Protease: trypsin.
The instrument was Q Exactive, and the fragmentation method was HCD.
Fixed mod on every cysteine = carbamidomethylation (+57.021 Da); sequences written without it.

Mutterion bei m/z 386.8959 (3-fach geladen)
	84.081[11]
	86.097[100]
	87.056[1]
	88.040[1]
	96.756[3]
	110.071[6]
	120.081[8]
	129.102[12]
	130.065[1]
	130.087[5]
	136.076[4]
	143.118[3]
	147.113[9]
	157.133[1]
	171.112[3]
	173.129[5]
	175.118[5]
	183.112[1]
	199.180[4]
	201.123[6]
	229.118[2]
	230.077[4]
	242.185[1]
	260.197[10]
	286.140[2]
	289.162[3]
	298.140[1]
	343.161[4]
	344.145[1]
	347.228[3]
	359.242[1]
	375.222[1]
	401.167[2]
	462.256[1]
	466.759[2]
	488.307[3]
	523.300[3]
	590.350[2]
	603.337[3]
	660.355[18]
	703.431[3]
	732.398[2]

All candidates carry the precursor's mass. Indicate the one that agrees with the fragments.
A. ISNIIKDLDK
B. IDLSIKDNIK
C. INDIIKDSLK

Answer: C

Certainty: 98%
Ions assigned: imm(K-NH3) = 84.081; imm(L/I) = 86.097; imm(N) = 87.056; imm(D) = 88.040; y1-H2O = 129.102; y1-NH3 = 130.087; y1 = 147.113; int SL-CO = 173.129; int SL-H2O = 183.112; int SL = 201.123; int DI = 229.118; int ND = 230.077; y2-H2O = 242.185; y2 = 260.197; b3 = 343.161; y3 = 347.228; y4 = 462.256; y9(2+) = 523.300; y5 = 590.350; y6 = 703.431